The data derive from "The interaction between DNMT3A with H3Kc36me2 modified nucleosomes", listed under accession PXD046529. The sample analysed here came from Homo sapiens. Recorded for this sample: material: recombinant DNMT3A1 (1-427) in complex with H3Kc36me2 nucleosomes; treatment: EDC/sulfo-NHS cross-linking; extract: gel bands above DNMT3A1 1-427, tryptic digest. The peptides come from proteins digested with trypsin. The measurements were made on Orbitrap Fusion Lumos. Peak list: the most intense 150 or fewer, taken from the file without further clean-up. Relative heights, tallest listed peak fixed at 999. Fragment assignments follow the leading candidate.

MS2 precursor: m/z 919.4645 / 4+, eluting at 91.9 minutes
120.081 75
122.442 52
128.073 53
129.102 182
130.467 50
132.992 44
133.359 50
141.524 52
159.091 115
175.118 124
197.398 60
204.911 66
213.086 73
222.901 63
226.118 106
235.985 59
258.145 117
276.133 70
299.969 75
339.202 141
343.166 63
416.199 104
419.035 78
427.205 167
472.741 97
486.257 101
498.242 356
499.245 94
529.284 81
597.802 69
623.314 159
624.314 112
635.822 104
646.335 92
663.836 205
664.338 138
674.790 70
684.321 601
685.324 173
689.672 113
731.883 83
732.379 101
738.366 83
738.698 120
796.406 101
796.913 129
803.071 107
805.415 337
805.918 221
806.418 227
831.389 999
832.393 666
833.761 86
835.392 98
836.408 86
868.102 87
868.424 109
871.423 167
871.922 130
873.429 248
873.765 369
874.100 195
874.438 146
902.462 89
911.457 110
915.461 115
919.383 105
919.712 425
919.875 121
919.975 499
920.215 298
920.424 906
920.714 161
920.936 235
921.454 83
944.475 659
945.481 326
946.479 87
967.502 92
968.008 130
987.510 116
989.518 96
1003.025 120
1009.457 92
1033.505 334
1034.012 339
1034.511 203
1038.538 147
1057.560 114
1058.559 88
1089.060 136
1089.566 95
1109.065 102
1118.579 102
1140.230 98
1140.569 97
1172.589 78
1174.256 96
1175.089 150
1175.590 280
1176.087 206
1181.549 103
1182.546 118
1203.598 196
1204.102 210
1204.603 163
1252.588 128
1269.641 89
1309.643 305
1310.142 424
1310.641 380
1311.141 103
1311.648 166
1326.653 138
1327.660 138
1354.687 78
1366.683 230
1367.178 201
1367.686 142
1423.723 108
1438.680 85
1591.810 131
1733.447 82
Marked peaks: y_1 175.118 | y_3 427.205 | y_4 498.242 | y_5 684.321 | y_6 831.389 | y_6 2+ 416.199 | y_7 944.475 | y_7 2+ 472.741 | y_8 1057.560 | y_8 2+ 529.284 | y_9 1172.589 | y_10 1269.641 | y_11 1326.653 | y_11 2+ 663.836 | y_16 2+ 871.423 | y_19 2+ 1033.505 | y_20 3+ 738.366 | b_2 258.145 | b_4 486.257 | b_5 623.314 | b_7 835.392 | b_12 2+ 731.883 | b_13 2+ 805.415 | b_16 2+ 967.502 | b_17 2+ 1003.025 | b_18 2+ 1038.538 | b_19 2+ 1089.060 | b_21 2+ 1175.089 | b_22 2+ 1203.598 | b_24 2+ 1309.643 | b_24 3+ 873.429 | b_3-H2O 339.202 | b_13-H2O 1591.810 | b_13-H2O 2+ 796.406 | b_13-NH3 2+ 796.913 | b_20-NH3 2+ 1109.065 | a_1 129.102 | internal PD 213.086 | internal PQ 226.118 | imm F 120.081 | imm W 159.091 | y_4 M+1 499.245 | b_5 M+1 624.314 | y_11 2+ M+1 664.338 | y_5 M+1 685.324 | b_12 2+ M+1 732.379 | y_20 3+ M+1 738.698 | b_13 2+ M+1 805.918 | b_13 2+ M+2 806.418 | y_6 M+1 832.393 | y_16 2+ M+1 871.922 | b_24 3+ M+1 873.765 | b_24 3+ M+2 874.100 | b_24 3+ M+3 874.438 | y_7 M+1 945.481 | y_7 M+2 946.479 | b_16 2+ M+1 968.008 | y_19 2+ M+1 1034.012 | y_19 2+ M+2 1034.511 | y_8 M+1 1058.559 | b_19 2+ M+1 1089.566 | b_21 2+ M+1 1175.590 | b_21 2+ M+2 1176.087 | b_22 2+ M+1 1204.102 | b_22 2+ M+2 1204.603 | b_24 2+ M+1 1310.142 | b_24 2+ M+2 1310.641 | b_24 2+ M+3 1311.141 | y_11 M+1 1327.660
Candidate peptides:
* [Carbamidomethyl]-VTVEHPDKLEEKFPQVAATGDGPDIIFWAHDR (tentative, 40%)
Neutral mass: 3673.829 Da